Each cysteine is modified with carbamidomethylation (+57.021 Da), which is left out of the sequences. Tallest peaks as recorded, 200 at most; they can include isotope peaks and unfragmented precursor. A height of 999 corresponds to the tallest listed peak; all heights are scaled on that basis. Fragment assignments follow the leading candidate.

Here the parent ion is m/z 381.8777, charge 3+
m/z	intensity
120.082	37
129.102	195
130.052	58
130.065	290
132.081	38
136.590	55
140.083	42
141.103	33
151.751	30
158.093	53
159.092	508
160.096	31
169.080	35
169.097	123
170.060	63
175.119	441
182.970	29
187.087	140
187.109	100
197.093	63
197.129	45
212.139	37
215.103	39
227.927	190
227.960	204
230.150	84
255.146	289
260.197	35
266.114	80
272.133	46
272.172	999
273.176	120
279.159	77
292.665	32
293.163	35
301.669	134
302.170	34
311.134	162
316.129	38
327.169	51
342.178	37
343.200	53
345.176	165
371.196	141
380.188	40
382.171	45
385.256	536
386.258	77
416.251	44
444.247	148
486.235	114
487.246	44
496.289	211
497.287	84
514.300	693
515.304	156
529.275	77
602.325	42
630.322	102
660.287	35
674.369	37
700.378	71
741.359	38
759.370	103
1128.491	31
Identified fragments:
136.590 → y2^2
158.093 → y1-17
159.092 → W immonium
160.096 → W immonium 13C
175.119 → y1
187.109 → internal-DV-28
212.139 → b2-18
215.103 → internal-DV
230.150 → b2
255.146 → y2-17
272.172 → y2
273.176 → y2 13C
316.129 → internal-WE
327.169 → b3-18
342.178 → y5-17^2
343.200 → internal-KDV
345.176 → b3
380.188 → b6^2
385.256 → y3
386.258 → y3 13C
416.251 → a4
444.247 → b4
496.289 → y4-18
514.300 → y4
515.304 → y4 13C
529.275 → internal-KDVW
630.322 → b5
700.378 → y5
741.359 → b6-18
759.370 → b6
Peptide call: TKDVWEIPR 98%
Modifications: none; Error: +2.5 ppm; Bonds covered: 7 of 8; Residues whose order the peaks leave open: T1-K2

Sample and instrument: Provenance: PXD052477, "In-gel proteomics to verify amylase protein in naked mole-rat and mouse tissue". Species listed for the study: Mus musculus and Heterocephalus glaber. Sample details: extract: in-gel tryptic digest. Protease used: trypsin. These are HCD spectra acquired on Orbitrap Exploris 480.